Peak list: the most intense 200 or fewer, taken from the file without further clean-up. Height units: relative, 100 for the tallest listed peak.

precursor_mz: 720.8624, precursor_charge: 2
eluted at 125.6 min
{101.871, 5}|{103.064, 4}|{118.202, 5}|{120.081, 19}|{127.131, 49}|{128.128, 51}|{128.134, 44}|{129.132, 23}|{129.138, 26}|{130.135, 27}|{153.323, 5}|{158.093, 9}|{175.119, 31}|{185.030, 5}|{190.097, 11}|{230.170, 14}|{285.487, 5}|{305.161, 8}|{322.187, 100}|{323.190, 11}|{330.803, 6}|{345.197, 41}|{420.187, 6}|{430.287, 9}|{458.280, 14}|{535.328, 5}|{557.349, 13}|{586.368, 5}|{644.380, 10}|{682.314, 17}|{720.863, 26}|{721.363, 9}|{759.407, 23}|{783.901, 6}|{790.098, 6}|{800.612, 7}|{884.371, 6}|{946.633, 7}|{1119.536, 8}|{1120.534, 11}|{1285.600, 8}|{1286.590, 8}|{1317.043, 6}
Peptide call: (tmt)-DIVSDTSGDFR
Match confidence: very strong
Theoretical neutral mass: 1439.7095 Da | Mass error: +0.5 ppm | Matched intensity: 84% | Backbone bonds with an ion: 7 of 10 | Species: Oryctolagus cuniculus
Explained peaks: 175.119: y1 +R | 322.187: y2 +F | 682.314: y6 | 884.371: y8 +SD | 345.197: b1 +(tmt)-D | 458.280: b2 +I | 557.349: b3 +V | 644.380: b4 +S | 759.407: b5 +D | 1119.536: b9 | 158.093: y1-17 | 305.161: y2-17 | 420.187: y3-17 | 430.287: a2 | 720.863: precursor^2 | 120.081: Imm-F | 230.170: intact tag | 127.131: tag reporter | 128.128: tag reporter | 128.134: tag reporter | 129.132: tag reporter | 129.138: tag reporter | 130.135: tag reporter | 323.190: y2 13C | 721.363: precursor^2 13C

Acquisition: Taxon: Oryctolagus cuniculus. Experimental condition: strain: New Zealand White; material: left ventricular myocardium; tmt channels: daunorubicin-treated and saline control, 3 animals each. The protein sample was treated with trypsin for digestion. Instrument: Q Exactive, HCD.